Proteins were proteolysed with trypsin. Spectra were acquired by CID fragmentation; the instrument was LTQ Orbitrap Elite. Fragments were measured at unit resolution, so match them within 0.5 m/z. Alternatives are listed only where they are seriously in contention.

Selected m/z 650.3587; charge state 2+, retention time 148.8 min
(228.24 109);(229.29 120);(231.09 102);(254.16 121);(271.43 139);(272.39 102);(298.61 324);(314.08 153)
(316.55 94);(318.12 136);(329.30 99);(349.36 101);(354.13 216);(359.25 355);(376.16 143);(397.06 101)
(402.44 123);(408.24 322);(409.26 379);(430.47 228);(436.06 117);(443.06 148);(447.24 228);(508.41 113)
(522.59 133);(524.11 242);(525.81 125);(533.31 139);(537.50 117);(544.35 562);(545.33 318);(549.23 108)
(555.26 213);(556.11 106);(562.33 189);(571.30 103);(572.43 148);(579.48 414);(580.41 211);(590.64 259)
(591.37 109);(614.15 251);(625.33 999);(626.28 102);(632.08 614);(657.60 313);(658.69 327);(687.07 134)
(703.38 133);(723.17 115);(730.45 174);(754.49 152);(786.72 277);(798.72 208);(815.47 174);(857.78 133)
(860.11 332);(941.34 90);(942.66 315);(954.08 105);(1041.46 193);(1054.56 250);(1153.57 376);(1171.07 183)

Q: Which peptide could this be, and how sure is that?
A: {"(-17.03)-QAMETVINALVK": "99%"}

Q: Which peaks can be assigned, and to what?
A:
| m/z | ion |
|---|---|
| 228.24 | y(2)-H2O+ |
| 314.08 | b(3)+ |
| 329.30 | y(6)++ |
| 359.25 | y(3)+ |
| 430.47 | y(4)+ |
| 443.06 | b(4)+ |
| 544.35 | y(5)+ or b(5)+ |
| 625.33 | b(6)-H2O+ |
| 657.60 | y(6)+ |
| 941.34 | b(9)+ |
| 1054.56 | b(10)+ |
| 1153.57 | b(11)+ |

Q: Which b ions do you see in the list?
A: b3, b4, b9, b10 and b11.